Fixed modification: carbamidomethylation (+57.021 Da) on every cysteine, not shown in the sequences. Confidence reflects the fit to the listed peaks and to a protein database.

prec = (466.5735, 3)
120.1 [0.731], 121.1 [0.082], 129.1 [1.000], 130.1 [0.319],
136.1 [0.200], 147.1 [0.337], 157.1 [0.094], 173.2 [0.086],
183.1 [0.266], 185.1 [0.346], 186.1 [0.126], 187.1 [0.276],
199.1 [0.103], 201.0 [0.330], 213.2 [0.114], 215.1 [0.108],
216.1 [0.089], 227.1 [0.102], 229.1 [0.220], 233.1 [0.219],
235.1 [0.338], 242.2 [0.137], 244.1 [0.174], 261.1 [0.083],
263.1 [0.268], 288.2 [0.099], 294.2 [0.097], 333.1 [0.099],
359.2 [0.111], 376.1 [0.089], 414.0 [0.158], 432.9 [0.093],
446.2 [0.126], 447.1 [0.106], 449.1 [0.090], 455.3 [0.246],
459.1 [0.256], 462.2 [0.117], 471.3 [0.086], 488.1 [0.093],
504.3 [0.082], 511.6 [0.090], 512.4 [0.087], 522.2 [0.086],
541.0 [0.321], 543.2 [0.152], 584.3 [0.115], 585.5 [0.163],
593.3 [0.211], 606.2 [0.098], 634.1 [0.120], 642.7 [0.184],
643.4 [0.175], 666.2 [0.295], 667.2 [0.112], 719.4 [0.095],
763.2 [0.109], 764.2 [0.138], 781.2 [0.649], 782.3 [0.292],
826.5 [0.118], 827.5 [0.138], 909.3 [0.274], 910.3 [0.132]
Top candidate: LDFLKN[+0.9840]GSNNFK 95%
Calculated mass: 1396.6987 Da
Precursor mass error: -0.0 ppm
Backbone bonds with an ion: 9 of 11
Observed mass: 1396.699 Da
Residues whose order the peaks leave open: G7-S8
Peak identities:
y1 147.1
y2 294.2
y4 522.2
y6 666.2
y7 781.2
y8 909.3
y8^2 455.3
y10^2 585.5
y11^2 642.7
b2 229.1
b3 376.1
y7-NH3 764.2
a2 201.0
immonium F 120.1
y6 iso1 667.2
y7 iso1 782.3
y8 iso1 910.3

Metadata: The sample was obtained from Plasmodium berghei anka. Conditions of this sample: strain: ANKA. Fragment m/z values are accurate only to about 0.5.